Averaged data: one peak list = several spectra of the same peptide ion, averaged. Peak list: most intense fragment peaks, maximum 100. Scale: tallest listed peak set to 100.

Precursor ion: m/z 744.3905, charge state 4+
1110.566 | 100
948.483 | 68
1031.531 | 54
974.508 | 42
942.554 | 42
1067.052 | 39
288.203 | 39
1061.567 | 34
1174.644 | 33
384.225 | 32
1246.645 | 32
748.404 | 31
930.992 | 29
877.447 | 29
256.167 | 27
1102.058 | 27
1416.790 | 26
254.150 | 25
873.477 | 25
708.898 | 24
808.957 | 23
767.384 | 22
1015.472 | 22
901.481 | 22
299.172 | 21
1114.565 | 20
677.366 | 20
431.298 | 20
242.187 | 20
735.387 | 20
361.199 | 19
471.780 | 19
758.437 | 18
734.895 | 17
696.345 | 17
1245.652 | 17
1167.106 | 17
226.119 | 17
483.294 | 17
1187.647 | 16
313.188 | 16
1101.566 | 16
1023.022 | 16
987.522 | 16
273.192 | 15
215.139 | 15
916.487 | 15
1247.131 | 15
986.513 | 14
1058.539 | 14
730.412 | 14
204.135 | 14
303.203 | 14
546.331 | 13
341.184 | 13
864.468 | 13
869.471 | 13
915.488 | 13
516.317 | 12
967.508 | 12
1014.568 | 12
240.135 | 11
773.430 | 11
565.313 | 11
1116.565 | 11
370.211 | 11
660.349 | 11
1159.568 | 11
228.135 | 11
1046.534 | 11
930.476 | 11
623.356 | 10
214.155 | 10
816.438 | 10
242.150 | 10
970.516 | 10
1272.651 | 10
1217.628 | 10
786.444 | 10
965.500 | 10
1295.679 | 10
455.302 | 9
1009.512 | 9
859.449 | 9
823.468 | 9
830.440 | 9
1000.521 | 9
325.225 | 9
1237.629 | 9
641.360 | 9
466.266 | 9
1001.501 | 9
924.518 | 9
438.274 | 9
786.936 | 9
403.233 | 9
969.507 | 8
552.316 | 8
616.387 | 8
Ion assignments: y2 +GK = 204.135; y3 +V = 303.203; y4 +K = 431.298; y5 +D = 546.331; y6 +M = 677.366; y7 +A = 748.404; y8 +E = 877.447; y9 +A = 948.483; y10 +I = 1061.567; y11 +L = 1174.644; y24^2 = 1246.645; b3 +AIA = 256.167; b4 +Q = 384.225; b5 +V = 483.294; b7 +GT = 641.360; y9-18 = 930.476; y19-18^2 = 1023.022; y20-18^2 = 1058.539; y21-18^2 = 1102.058; y24-18^2 = 1237.629; b5-17 = 466.266; b7-18 = 623.356; b9-18 = 823.468; a5 = 455.302; AQV internal = 299.172; IAQ internal = 313.188; y24^2 iso1 = 1247.131
Top hit: AIAQVGTISANSDETVGK(cm)LIAEAMDKVGK
Match confidence: 99%
Mods: carboxymethylation on K18
Explained intensity: 31%
Protein: Chaperonin GroEL (groEL, P0A6F5)
Order not fixed by the main ion series: A1-A3, G6-T7, I8-K18, G28-K29

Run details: Origin (species): Escherichia coli. The experiment used HCD for fragmentation.